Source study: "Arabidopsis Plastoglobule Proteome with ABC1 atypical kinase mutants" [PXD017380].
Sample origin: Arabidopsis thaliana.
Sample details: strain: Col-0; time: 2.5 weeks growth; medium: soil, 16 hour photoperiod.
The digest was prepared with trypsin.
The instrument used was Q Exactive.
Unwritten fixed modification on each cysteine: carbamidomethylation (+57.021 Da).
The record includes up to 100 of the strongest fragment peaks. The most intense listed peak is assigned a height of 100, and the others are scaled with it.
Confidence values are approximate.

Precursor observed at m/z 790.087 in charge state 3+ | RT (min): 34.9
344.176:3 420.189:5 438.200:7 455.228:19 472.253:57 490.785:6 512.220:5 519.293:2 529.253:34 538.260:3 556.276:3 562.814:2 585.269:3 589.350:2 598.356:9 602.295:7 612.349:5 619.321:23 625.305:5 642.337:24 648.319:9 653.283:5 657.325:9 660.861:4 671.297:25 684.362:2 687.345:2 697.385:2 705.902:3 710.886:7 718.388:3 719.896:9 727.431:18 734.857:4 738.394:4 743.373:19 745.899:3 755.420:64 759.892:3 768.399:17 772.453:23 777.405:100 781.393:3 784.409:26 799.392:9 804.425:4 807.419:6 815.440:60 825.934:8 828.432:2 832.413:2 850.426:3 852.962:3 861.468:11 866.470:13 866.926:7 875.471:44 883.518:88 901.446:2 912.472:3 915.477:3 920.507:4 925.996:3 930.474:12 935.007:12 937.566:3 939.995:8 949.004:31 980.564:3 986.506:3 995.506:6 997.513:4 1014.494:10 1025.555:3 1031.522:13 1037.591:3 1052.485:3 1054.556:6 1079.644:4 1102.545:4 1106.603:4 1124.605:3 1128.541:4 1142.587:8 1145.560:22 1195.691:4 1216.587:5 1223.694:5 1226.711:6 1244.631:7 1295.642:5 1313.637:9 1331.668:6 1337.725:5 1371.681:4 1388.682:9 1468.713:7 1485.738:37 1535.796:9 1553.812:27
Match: RWADIIKPGSVNTDPVFPNNK
Probability correct: 99%
PTMs: none
Formula: C107H166N30O31
Cleavages seen: 15 of 20
Measured neutral mass: 2367.239 Da
Matched peaks: [(455.228, "y4-NH3+"), (472.253, "y4+"), (490.785, "b8++"), (512.220, "b4-NH3+"), (519.293, "b9++"), (529.253, "b4+"), (556.276, "int. PGSVNT"), (562.814, "b10++"), (602.295, "y5-NH3+"), (612.349, "b11++"), (619.321, "y5+"), (625.305, "b5-NH3+"), (642.337, "b5+"), (657.325, "y12-H2O++"), (660.861, "b12-NH3++"), (710.886, "b13-H2O++"), (718.388, "y6+"), (719.896, "b13++"), (727.431, "a6+"), (734.857, "y14-NH3++"), (738.394, "b6-NH3+"), (743.373, "y14++"), (755.420, "b6+"), (768.399, "b14-H2O++"), (777.405, "b14++"), (784.409, "prec-NH3+++"), (807.419, "y15++"), (815.440, "y7+"), (825.934, "b15++"), (866.470, "b16-H2O++"), (875.471, "b16++"), (883.518, "b7+"), (920.507, "y17++"), (930.474, "y8+"), (939.995, "b17-H2O++"), (949.004, "b17++"), (980.564, "b8+"), (1014.494, "y9-NH3+"), (1031.522, "y9+"), (1037.591, "b9+"), (1054.556, "b19++"), (1106.603, "b10-H2O+"), (1128.541, "y10-NH3+"), (1145.560, "y10+"), (1195.691, "a11+"), (1223.694, "b11+"), (1244.631, "y11+"), (1313.637, "y12-H2O+"), (1331.668, "y12+"), (1337.725, "b12+"), (1388.682, "y13+"), (1468.713, "y14-NH3+"), (1485.738, "y14+"), (1535.796, "b14-H2O+"), (1553.812, "b14+")]